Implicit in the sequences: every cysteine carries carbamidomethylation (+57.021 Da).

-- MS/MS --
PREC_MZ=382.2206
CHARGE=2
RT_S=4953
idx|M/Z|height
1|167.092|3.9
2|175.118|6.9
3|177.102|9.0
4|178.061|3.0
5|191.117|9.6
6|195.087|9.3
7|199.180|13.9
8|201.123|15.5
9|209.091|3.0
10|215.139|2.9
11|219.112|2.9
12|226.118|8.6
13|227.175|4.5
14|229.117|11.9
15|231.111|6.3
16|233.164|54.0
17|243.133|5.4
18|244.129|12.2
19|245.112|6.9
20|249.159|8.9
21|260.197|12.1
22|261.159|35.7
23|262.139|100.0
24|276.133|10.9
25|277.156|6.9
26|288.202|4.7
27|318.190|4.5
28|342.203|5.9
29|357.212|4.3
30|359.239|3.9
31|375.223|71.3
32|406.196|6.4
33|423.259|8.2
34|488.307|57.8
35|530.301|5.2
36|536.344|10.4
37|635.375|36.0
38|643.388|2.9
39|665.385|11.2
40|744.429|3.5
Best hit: GAFLIDK
Confidence: 0.99
Runners-up: nothing close
Modified residues: none
Error: -1.2 ppm
Intensity explained: 76%
Cleavages seen: 4 of 6
Protein match: Thioredoxin peroxidase (PA3529, Q9HY81)
Residues the ladder does not order: G1-A2, D6-K7
What each peak is: 262.14 (y(2)+) | 375.22 (y(3)+) | 488.31 (y(4)+) | 233.16 (internal FL-CO) | 635.38 (y(5)+) | 261.16 (internal FL) | 201.12 (internal ID-CO) | 199.18 (internal LI-CO) | 244.13 (y(2)-H2O+) | 229.12 (internal ID) | 276.13 (b(3)+) | 191.12 (internal AF-CO) | 245.11 (y(2)-NH3+) | 342.20 (internal LID) | 227.18 (internal LI) | 318.19 (y(5)++) | 357.21 (y(3)-H2O+) | 219.11 (internal AF)
Probable second peptide in the scan: GFGHTLGNALR (3+), giving 175.12 (y(1)+) | 288.20 (y(2)+) | 359.24 (y(3)+) | 530.30 (y(5)+) | 643.39 (y(6)+) | 744.43 (y(7)+)

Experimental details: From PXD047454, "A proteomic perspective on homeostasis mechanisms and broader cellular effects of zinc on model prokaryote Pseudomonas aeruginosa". Biological source: Pseudomonas aeruginosa PAO1. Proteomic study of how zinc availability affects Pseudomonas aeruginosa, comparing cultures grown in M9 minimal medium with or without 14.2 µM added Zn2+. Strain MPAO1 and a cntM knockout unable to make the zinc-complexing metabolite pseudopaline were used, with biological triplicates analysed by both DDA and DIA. Recorded for this sample: material: cells; medium: M9 minimal medium; time: 16 h (mid-log phase). Proteolysis was carried out with trypsin. Tandem mass spectra were obtained on Q Exactive.